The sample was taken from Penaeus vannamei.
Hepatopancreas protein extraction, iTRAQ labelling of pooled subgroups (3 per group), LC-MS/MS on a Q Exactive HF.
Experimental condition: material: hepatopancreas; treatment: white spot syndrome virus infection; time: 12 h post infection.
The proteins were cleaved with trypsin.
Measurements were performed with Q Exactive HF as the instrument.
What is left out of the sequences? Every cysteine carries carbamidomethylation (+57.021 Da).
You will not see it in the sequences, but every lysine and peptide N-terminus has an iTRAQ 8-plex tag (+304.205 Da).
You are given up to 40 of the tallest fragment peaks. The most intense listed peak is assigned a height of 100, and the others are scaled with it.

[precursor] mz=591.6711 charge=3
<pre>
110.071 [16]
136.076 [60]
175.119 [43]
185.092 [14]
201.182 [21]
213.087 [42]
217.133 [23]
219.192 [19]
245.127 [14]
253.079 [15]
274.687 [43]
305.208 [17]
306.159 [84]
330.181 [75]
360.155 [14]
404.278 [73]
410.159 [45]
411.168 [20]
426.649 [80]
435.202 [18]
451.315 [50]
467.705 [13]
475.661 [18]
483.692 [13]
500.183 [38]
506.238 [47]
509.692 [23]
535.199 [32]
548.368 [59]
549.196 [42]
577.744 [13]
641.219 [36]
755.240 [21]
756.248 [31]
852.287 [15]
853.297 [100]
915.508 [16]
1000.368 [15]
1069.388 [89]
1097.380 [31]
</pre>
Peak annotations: {"404.28": "b1", "136.08": "immonium Y", "548.37": "y2", "451.32": "y1", "274.69": "y2(2+)", "305.21": "intact tag", "915.51": "b6"}
Putative peptide: VPIEDGYFPK
Confidence in the match: 90%
Close rivals: none close
Mods: only the fixed ones | Molecular formula: C70[13C]14H129N17[15N]2O22 | Share of listed intensity explained: 22% | Order not fixed by the main ion series: P2-G6, Y7-F8